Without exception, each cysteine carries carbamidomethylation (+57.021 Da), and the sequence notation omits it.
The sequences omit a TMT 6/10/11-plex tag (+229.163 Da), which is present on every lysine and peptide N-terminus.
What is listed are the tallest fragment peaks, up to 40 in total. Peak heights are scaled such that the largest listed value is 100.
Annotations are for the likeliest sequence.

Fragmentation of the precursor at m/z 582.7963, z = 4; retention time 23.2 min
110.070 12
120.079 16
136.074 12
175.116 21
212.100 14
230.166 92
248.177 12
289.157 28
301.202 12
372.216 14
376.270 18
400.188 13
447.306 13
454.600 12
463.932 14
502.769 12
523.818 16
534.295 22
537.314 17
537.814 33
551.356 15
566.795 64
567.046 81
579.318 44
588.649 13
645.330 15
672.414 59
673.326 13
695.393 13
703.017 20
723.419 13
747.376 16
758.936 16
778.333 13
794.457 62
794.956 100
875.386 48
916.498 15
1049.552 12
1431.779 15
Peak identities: 230.166 = cleaved tag, 567.046 = precursor-CH4SO^4+i, 566.795 = precursor-CH4SO^4, 875.386 = y7-CH4SO, 289.157 = y2, 534.295 = b10^3, 175.116 = y1, 120.079 = imm F, 463.932 = b8^3, 778.333 = y6-CH4SO, 695.393 = b8^2, 400.188 = y3-H2O, 588.649 = b11^3, 136.074 = imm Y
Assignment: RQQEGGFKPNYM(+15.99)ENR (fairly confident)
Molecular formula: C94[13C]8H160N28[15N]2O30S
Precursor mass error: -12.2 ppm
Intensity explained: 43%
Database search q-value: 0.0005
Source protein: Paraspeckle component 1 (Pspc1, Q8R326)
Residues: 373-387
Organism: Mus musculus
Observed mass: 2327.156 Da
Stretches of unproven order: R1-K8, P9-N10, M12-E13

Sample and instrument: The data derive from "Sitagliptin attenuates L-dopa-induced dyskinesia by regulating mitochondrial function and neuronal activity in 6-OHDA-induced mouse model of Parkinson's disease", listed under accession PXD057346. The specimen is from Mus musculus. Conditions of this sample: run type: fraction series; material: striatum; mixed conditions: vehicle + L-dopa and sitagliptin + L-dopa; fraction: fraction 01. Protein digestion was performed with trypsin. Precursors were fragmented using HCD; instrument: Orbitrap Exploris 240.